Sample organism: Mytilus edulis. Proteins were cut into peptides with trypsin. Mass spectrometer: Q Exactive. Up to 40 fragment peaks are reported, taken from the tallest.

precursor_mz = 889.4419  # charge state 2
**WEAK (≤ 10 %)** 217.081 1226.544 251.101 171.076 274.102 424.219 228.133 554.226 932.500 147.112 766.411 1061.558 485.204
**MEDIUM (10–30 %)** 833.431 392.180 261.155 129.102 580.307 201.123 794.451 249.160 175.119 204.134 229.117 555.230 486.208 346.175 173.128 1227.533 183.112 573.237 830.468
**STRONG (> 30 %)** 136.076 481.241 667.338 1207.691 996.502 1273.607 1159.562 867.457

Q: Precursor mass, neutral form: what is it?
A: 1776.869 Da, the result of (m/z minus 1.00728) times 2.

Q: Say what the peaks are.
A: {"y1-H2O": 129.102, "imm. Y": 136.076, "y1": 147.112, "a2": 201.123, "y2": 204.134, "int LN": 228.133, "b2": 229.117, "y3": 261.155, "b3": 392.180, "y4": 424.219, "y5": 481.241, "y6": 580.307, "y7": 667.338, "y8": 766.411, "y9": 867.457, "y10": 996.502, "y11": 1159.562, "y12": 1273.607}

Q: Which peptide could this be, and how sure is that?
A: LDYLNYETVSVGYGGK, probability 0.90

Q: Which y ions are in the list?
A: y1, y2, y3, y4, y5, y6, y7, y8, y9, y10, y11 and y12.

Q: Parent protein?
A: 2-hydroxyacyl-CoA lyase 2 (MEDL_56214, A0A8S3UCU0), residues 588 to 603; it is shared, with other genes numbering 1.

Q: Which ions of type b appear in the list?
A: b2 and b3.

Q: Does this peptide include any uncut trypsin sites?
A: None present.